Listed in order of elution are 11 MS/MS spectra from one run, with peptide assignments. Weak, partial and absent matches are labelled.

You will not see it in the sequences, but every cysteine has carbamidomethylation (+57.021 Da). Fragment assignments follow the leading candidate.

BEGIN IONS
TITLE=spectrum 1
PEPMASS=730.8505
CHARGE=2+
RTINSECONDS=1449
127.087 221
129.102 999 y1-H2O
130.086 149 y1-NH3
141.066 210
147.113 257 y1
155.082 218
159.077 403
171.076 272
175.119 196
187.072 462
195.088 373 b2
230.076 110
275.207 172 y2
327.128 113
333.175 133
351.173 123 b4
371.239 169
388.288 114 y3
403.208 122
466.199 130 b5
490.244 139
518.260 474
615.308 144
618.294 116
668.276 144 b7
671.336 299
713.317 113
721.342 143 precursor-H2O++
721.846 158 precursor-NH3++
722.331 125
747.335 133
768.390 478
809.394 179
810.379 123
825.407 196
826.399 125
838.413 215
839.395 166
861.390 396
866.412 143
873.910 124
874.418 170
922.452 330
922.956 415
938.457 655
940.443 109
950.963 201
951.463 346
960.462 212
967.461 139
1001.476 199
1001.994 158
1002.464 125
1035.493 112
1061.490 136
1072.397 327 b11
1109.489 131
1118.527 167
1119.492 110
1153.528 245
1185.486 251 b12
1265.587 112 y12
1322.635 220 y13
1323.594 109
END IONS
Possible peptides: {"HGGVDAMSSDDLKK at M+1": "very strong, 99%"}

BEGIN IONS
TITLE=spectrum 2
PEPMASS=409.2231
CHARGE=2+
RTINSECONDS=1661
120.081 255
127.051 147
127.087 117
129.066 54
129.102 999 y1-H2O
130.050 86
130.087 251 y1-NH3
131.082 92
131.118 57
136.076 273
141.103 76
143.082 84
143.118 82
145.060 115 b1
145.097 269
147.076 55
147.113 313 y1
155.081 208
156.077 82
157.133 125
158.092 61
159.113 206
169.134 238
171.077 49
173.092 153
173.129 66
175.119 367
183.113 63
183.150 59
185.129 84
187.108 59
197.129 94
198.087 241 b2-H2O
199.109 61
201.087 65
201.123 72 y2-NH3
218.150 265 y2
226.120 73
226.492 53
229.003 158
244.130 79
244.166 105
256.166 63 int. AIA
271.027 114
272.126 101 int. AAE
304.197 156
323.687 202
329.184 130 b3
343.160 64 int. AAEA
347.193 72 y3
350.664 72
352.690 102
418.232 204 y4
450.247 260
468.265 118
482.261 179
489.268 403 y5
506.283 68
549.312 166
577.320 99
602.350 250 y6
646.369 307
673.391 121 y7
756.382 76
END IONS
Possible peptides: {"[Carbamyl]-TAIAAEAK": "strong, 90%"}

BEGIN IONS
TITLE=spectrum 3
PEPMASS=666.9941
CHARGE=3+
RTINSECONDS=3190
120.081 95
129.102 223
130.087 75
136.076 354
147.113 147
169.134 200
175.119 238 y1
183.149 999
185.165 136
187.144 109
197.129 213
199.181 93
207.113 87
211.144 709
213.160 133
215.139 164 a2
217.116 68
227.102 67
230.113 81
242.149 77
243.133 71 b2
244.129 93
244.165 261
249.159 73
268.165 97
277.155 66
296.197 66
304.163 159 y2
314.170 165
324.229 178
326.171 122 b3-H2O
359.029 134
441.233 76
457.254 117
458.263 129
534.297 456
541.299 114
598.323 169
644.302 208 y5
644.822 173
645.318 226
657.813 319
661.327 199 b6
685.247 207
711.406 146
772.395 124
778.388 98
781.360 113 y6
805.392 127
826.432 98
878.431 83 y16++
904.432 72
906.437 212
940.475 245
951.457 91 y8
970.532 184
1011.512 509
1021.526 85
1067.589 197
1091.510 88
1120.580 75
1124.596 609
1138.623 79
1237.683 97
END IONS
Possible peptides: {"LETM[Oxidation]LGDTGIAVHPQDER at M+1": "moderate, 80%"}

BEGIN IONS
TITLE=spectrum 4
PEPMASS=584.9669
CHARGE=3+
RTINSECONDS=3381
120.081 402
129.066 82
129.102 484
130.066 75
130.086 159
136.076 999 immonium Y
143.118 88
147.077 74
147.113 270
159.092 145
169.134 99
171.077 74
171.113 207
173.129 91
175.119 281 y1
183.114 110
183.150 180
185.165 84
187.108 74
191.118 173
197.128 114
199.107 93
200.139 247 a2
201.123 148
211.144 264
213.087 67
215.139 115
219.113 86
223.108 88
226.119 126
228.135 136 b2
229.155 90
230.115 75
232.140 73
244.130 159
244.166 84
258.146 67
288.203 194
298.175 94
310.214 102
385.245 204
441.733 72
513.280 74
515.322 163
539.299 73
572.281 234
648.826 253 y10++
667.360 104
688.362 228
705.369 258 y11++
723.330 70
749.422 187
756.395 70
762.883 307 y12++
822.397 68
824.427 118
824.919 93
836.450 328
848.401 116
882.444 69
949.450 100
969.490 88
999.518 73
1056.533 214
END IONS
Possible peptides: {"NLDIPRPDYEHLNR at M+1": "strong, 85%"}

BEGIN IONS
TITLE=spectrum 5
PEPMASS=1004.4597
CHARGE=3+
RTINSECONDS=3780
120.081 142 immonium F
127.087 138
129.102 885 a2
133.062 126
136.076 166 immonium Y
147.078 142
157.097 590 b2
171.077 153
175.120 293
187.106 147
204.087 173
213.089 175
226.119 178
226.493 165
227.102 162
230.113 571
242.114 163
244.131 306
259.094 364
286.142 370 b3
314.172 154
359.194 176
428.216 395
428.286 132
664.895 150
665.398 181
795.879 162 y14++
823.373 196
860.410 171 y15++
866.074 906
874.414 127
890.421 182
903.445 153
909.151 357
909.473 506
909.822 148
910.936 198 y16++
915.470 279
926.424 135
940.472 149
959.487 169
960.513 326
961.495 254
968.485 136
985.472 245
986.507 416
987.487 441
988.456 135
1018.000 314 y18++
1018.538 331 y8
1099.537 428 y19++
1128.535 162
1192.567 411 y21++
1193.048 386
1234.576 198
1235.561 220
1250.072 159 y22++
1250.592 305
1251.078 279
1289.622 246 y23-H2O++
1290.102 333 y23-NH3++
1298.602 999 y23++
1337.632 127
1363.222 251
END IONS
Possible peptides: {"GVEEPDGEYTLTEAAEGEDGEERRPFK at M+1": "strong, 90%"}

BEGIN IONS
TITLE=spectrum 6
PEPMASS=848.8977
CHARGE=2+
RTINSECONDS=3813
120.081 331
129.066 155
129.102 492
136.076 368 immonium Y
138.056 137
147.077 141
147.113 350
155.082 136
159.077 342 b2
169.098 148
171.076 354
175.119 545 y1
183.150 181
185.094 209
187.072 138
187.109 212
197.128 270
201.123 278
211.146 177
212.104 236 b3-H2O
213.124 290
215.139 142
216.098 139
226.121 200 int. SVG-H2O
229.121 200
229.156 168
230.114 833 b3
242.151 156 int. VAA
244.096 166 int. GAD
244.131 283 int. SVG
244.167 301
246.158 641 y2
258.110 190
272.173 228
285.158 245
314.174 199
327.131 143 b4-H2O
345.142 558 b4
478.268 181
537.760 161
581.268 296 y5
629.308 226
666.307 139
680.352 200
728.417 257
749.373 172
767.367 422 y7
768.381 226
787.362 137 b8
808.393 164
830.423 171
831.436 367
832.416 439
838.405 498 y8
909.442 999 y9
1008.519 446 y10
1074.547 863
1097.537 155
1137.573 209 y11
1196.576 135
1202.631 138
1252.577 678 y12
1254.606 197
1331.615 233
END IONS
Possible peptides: {"TGADVDEVAASVGYDAR at M+1": "very strong, 99%"}

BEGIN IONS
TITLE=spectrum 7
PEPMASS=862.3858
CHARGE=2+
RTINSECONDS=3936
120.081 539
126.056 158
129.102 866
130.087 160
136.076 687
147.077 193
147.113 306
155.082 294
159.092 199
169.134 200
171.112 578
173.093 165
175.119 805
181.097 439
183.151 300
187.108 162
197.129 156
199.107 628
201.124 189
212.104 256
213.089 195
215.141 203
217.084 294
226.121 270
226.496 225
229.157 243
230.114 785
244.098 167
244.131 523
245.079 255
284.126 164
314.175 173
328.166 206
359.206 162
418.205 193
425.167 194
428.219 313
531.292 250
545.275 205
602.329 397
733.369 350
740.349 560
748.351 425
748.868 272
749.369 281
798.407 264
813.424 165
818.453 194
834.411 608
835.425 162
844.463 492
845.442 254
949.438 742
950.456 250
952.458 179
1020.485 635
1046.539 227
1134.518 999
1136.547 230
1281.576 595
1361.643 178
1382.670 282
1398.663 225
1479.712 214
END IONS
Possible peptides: unknown

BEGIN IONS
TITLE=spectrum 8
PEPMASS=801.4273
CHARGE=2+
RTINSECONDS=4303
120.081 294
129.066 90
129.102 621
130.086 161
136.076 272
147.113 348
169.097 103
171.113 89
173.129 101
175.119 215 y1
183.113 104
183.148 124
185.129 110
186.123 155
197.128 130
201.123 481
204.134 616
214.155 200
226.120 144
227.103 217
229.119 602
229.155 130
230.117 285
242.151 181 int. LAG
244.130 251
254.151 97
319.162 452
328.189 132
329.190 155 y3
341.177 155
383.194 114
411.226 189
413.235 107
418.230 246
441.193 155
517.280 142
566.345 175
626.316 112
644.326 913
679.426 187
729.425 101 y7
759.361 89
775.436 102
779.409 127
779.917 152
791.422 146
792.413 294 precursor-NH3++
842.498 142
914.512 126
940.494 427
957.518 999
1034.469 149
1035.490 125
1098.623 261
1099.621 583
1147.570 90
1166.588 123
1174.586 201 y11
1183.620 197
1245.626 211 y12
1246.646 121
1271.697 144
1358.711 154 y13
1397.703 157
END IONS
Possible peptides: {"EILAGCDILVSTPGR at M+1": "strong, 90%"}

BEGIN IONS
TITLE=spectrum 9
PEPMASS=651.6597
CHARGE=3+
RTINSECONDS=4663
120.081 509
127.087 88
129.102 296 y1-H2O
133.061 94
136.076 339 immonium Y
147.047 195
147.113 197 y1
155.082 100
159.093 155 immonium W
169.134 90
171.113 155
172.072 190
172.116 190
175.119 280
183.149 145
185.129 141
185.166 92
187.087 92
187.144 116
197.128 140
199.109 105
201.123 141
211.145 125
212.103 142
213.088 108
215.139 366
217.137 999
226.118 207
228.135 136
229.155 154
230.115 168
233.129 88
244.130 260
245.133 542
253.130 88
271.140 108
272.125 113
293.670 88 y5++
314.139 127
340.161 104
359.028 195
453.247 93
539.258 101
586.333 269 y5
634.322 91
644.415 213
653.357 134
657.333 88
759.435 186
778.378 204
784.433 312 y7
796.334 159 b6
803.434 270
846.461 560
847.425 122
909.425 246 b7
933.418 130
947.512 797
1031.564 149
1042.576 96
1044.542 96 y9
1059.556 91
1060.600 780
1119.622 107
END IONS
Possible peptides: {"[Carbamyl]-WLSDHNIPYPTPADRK": "weak, 40%"}

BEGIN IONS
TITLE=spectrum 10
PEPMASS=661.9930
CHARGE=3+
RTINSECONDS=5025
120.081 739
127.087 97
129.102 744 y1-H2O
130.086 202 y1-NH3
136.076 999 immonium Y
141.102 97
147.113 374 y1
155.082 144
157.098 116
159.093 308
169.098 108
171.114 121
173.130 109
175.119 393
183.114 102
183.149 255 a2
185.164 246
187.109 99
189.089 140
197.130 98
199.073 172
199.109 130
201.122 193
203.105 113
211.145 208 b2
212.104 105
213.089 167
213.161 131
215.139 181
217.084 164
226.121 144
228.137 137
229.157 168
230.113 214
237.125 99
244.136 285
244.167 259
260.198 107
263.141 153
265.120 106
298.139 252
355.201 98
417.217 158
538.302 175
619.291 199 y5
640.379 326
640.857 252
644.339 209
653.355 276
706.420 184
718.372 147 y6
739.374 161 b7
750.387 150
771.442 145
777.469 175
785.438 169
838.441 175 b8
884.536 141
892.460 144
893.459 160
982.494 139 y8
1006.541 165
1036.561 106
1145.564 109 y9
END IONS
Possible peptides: {"LPGDEQVVYTYVVEDEK at M+1": "strong, 85%"}

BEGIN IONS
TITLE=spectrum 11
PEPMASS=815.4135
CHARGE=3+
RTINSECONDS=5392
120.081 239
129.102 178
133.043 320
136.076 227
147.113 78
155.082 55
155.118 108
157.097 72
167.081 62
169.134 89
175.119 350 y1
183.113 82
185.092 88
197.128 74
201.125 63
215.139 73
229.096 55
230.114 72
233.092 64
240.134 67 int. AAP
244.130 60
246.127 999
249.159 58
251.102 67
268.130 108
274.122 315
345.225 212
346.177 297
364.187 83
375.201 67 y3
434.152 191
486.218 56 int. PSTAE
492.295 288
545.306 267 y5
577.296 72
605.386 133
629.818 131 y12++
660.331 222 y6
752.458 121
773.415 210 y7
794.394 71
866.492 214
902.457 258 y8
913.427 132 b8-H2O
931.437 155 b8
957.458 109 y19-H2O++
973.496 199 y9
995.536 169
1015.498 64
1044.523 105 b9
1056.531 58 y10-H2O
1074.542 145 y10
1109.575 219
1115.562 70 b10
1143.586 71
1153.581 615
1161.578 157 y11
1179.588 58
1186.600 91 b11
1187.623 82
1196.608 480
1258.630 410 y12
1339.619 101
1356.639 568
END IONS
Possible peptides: {"[Carbamyl]-KLDLDSESLAAPSTAEIDGLAER": "weak, 50%"}

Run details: Source species: Sporothrix sp. EVs lyophilized, bead-lysed in 8 M urea, reduced (DTT), alkylated (iodoacetamide), trypsin-digested, stage-tip desalted; nanoLC C18 90-min gradient on Orbitrap Exploris 480, DDA with HCD. Digestion of the proteins employed trypsin. Acquisition details: instrument Orbitrap Exploris 480, fragmentation HCD.